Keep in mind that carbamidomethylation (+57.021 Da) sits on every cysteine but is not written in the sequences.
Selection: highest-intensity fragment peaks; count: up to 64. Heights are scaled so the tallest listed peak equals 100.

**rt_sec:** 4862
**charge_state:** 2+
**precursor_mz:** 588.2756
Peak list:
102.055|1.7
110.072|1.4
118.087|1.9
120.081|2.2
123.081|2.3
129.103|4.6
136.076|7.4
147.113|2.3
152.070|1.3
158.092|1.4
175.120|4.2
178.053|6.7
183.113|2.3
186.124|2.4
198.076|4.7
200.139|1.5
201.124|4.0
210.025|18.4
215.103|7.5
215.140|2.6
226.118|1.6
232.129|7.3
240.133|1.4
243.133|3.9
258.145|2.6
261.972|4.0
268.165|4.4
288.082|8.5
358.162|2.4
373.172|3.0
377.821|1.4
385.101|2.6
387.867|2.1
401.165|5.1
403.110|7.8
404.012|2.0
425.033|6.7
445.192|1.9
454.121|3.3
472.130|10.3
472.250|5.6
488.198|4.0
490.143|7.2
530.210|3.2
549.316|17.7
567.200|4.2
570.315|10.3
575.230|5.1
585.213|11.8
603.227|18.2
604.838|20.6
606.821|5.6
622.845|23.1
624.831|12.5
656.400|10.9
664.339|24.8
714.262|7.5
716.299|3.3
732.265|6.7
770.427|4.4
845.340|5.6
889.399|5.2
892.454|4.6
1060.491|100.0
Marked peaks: 118.087 is y1, 232.129 is y2, 201.124 is b2, 488.198 is b5, 603.227 is b6, 716.299 is b7, 845.340 is b8, 215.103 is y2-NH3, 183.113 is b2-H2O, 585.213 is b6-H2O, 575.230 is a6, 102.055 is immonium E
Call: ISDN[Deamidated]GDIEVNV
Reliability: 85%
Modifications: deamidation on N4 | Calculated mass: 1174.5354 Da | Error: +1.1 ppm | Share of listed intensity explained: 15% | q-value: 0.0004 | Neutral mass: 1174.537 Da | Order not fixed by the main ion series: I1-S2, D3-G5

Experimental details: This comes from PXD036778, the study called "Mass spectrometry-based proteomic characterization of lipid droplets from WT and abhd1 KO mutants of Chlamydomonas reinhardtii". Biological source: Chlamydomonas reinhardtii. Lipid droplets were isolated from nitrogen-starved Chlamydomonas reinhardtii wild type and two abhd1 insertional knockout mutants. Label-free proteomics compares the LD protein composition between the mutants and wild type, with three replicates each. Recorded for this sample: material: isolated lipid droplets; treatment: nitrogen starvation; genotype: wild type. Proteins were digested with trypsin. The mass spectrometer used for acquisition was Q Exactive HF.